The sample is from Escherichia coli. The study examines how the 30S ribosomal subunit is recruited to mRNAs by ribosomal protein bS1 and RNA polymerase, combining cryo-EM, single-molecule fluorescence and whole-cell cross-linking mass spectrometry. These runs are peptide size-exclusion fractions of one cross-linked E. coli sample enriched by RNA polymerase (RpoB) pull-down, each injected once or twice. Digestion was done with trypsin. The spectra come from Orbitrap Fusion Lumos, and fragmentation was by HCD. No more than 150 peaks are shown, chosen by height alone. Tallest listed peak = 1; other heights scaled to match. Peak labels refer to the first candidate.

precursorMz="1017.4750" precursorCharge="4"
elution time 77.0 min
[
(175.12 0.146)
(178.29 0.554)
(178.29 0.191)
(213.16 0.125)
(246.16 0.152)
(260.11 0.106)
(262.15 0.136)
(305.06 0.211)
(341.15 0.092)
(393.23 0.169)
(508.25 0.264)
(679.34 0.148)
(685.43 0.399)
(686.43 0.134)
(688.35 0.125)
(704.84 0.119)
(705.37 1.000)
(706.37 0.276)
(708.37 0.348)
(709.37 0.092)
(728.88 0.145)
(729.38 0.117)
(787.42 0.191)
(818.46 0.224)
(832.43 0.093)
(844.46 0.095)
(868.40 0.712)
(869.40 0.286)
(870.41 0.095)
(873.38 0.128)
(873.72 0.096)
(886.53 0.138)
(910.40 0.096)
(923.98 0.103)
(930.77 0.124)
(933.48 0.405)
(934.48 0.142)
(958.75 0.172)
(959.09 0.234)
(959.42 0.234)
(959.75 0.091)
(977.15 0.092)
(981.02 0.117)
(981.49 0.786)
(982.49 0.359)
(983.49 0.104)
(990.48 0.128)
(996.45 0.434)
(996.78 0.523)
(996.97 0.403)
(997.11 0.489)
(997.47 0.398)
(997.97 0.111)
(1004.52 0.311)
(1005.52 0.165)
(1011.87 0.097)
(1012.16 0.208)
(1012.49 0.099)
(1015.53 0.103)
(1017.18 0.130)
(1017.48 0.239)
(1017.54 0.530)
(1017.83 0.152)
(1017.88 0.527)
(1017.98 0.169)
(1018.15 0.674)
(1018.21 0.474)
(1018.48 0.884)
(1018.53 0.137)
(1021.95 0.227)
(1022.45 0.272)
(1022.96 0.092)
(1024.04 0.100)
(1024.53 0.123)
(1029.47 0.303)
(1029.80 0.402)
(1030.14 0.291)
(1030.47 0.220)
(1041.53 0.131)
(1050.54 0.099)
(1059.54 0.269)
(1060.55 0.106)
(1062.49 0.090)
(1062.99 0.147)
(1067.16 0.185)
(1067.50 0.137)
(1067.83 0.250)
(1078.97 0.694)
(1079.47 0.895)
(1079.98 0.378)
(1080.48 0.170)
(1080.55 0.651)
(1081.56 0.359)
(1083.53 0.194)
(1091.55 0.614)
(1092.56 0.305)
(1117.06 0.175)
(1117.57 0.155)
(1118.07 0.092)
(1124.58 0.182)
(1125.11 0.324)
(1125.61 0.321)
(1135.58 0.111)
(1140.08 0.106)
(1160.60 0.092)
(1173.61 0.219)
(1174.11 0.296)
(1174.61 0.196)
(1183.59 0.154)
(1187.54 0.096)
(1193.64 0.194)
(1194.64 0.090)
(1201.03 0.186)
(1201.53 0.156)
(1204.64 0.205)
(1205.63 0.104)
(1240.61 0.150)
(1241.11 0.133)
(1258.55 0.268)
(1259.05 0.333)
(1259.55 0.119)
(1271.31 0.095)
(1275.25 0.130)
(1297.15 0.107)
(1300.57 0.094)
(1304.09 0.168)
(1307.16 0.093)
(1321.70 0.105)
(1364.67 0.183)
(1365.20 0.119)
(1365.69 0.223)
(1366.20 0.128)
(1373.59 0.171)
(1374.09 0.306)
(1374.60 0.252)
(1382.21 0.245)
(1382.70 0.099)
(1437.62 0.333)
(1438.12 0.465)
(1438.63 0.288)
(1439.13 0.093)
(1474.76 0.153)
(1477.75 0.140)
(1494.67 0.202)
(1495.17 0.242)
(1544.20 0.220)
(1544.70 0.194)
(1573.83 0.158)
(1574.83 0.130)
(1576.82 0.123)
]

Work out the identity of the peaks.
y1 +R 175.12, y2 +A 246.16, y3 +F 393.23, y4 +D 508.25, y6 +SL 708.37, y7 +C(cam) 868.40, y8 +I 981.49, y9 +V 1080.55, y10 +L 1193.64, y11 +Q 1321.70, b17^2+ 1021.95, b18^2+ +N 1078.97, b20^2+ +PF 1201.03, b21^2+ +D 1258.55, b23^2+ +TE 1373.59, b24^2+ +Q 1437.62, b24^3+ 958.75, b25^3+ +L 996.45, b26^3+ +V 1029.47, b27^3+ +I 1067.16, b22-NH3^2+ 1300.57, y6 isotope 709.37, y7 isotope 869.40, y7 2nd isotope 870.41, b24^3+ isotope 959.09, b24^3+ 2nd isotope 959.42, b24^3+ 3rd isotope 959.75, y8 isotope 982.49, y8 2nd isotope 983.49, b25^3+ isotope 996.78, b25^3+ 2nd isotope 997.11, b17^2+ isotope 1022.45, b17^2+ 2nd isotope 1022.96, b26^3+ isotope 1029.80, b26^3+ 2nd isotope 1030.14, b26^3+ 3rd isotope 1030.47, b27^3+ isotope 1067.50, b27^3+ 2nd isotope 1067.83, b18^2+ isotope 1079.47, b18^2+ 2nd isotope 1079.98, b18^2+ 3rd isotope 1080.48, y9 isotope 1081.56, y10 isotope 1194.64, b20^2+ isotope 1201.53, b21^2+ isotope 1259.05, b21^2+ 2nd isotope 1259.55, b23^2+ isotope 1374.09, b23^2+ 2nd isotope 1374.60, b24^2+ isotope 1438.12, b24^2+ 2nd isotope 1438.63, b24^2+ 3rd isotope 1439.13

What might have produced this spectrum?
FALFDDERYAEAQHDAYNPFDTEQLVIC(cam)SLDFAR - almost certain, 99%

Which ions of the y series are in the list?
y1, y2, y3, y4, y6, y7, y8, y9, y10 and y11.

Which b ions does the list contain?
b17, b18, b20, b21, b23, b24, b25, b26 and b27.

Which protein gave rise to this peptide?
RNA polymerase-associated protein RapA (rapA, P60241), residues 227 to 260.

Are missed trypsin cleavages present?
1, on the C-terminal side of R8.